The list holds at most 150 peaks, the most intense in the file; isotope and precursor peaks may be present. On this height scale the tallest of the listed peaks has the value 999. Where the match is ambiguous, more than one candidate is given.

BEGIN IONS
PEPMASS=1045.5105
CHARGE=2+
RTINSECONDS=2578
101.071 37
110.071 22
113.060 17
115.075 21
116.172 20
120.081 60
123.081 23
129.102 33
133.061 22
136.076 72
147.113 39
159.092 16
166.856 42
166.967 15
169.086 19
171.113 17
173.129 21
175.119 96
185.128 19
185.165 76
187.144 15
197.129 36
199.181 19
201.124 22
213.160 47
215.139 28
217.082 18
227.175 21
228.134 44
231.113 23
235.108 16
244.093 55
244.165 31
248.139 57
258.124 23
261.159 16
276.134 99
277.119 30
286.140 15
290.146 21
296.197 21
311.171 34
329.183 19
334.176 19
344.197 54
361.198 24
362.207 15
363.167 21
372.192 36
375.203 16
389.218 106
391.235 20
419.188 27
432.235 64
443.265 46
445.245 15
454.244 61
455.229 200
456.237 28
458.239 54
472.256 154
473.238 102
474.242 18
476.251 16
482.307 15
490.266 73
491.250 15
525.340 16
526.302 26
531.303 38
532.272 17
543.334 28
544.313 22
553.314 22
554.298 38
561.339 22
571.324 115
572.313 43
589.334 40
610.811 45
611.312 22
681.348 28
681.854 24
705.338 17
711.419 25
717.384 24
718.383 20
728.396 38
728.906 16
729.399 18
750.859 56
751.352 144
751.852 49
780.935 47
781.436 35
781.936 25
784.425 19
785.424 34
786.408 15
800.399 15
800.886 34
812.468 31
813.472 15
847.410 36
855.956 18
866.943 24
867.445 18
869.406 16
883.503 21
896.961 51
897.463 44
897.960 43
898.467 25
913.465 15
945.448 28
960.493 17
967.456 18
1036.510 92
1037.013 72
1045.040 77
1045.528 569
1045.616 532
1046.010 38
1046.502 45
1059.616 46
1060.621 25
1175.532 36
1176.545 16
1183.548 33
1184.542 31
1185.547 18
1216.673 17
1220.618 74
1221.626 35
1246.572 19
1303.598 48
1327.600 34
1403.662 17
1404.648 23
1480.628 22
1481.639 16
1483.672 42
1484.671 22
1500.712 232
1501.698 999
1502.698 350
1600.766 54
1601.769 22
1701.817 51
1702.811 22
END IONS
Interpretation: QFLTVPTGAETC(+57.02)GPVIQ(+0.98)DR
Reliability: firm, 99%
Error: -4.1 ppm
Backbone bonds with an ion: 14 of 18
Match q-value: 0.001
Observed mass: 2089.006 Da
Order not shown by the fragments: Q1-F2, E10-T11, C12-G13, P14-V15
Fragment annotation:
y_14	1501.698
y_14 13C	1502.698
b_4-H2O	472.256
y_14++	751.352
b_5-H2O	571.324
b_3	389.218
b_4-NH3	473.238
b_2	276.134
y_1	175.119
precursor-H2O++	1036.510
internal VI-CO	185.165
b_4	490.266
precursor-H2O++ 13C	1037.013
imm. F	120.081
a_2	248.139
y_15	1600.766
internal FLT-H2O	344.197
y_16	1701.817
y_14++ 13C	751.852
y_12	1303.598
internal VI	213.160
b_5-NH3	572.313
b_5	589.334
y_6	728.396
a_1	101.071
internal VP	197.129
y_10	1175.532
b_3-NH3	372.192
y_15++	800.886
internal LT	215.139
y_8	945.448
y_3	419.188
y_13	1404.648
b_2-H2O	258.124
y_16 13C	1702.811
internal TV	201.124
a_5	561.339
y_15 13C	1601.769
y_2	290.146
internal TV-CO	173.129
y_11	1246.572
y_6 13C	729.399
b_4-NH3 13C	474.242
y_4	532.272
y_10 13C	1176.545
internal FL	261.159
internal LT-CO	187.144
internal FLT	362.207

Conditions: Protease: trypsin. The mass spectrometer used was Orbitrap Exploris 480, with HCD as the fragmentation method.